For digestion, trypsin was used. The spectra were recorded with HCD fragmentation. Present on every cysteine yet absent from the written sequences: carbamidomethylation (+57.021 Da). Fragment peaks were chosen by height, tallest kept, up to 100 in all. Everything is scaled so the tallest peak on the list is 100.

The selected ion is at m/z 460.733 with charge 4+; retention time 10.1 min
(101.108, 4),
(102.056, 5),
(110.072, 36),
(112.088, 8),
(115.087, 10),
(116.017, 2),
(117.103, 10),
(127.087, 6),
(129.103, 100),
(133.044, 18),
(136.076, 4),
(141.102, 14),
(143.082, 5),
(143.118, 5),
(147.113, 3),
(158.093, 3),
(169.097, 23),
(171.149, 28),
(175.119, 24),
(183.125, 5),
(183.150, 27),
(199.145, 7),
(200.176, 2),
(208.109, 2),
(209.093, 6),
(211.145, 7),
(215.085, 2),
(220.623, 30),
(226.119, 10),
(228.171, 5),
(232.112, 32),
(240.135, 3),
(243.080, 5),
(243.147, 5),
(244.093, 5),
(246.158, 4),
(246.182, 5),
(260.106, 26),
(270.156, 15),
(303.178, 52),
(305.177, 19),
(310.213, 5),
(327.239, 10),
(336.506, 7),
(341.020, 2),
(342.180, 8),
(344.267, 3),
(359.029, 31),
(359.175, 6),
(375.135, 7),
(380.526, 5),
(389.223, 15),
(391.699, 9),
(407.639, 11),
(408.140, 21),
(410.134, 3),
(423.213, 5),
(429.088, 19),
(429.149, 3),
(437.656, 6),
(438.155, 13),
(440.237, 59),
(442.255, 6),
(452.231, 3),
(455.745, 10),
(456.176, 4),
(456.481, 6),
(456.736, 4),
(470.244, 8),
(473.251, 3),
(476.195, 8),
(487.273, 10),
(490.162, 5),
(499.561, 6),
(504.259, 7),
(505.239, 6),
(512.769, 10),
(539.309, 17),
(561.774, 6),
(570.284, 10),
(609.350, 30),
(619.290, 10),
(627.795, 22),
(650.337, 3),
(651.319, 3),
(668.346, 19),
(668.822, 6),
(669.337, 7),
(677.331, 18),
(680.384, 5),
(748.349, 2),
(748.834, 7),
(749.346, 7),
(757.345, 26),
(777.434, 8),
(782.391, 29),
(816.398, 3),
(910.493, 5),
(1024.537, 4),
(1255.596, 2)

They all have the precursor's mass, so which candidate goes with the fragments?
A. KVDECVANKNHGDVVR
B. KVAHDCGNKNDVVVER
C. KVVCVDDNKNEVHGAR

Chosen: C (KVVCVDDNKNEVHGAR). b and y ions matched in the spectrum: 2 for A, 2 for B and 26 for C.

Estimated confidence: secure
Ion assignments: 101.108 a1+, 102.056 imm(E), 110.072 imm(H), 112.088 imm(R-NH3), 133.044 imm(C(cam)), 158.093 y1-NH3+, 171.149 internal-VV-CO, 175.119 y1+, 199.145 internal-VV, 200.176 a2+, 211.145 b2-NH3+, 220.623 y4++, 228.171 b2+, 232.112 internal-VC-CO, 243.147 internal-NK, 244.093 internal-NE, 246.158 y2+, 260.106 internal-VC, 270.156 y5++, 303.178 y3+, 310.213 b3-NH3+, 327.239 b3+, 342.180 y9+++, 359.175 internal-VVC, 375.135 internal-CVD, 380.526 y10+++, 391.699 y7++, 423.213 y4-NH3+, 440.237 y4+, 455.745 y8++, 456.481 precursor-NH3++++, 456.736 precursor-NH3++++ isotope, 470.244 b4-NH3+, 487.273 b4+, 490.162 internal-CVDD, 504.259 y9-NH3++, 505.239 y13+++, 512.769 y9++, 539.309 y5+, 561.774 y10-NH3++, 570.284 y10++, 619.290 y11-NH3++, 627.795 y11++, 650.337 y6-H2O+, 651.319 b11++, 668.346 y6+, 668.822 y12-NH3++, 677.331 y12++, 748.349 y13-H2O++, 748.834 y13-NH3++, 757.345 y13++, 782.391 y7+, 816.398 b7+, 910.493 y8+, 1024.537 y9+
Probable second peptide in the scan: AAPAPTHVR (2+), giving 143.082 b2+, 240.135 b3+, 609.350 y5+, 680.384 y6+, 777.434 y7+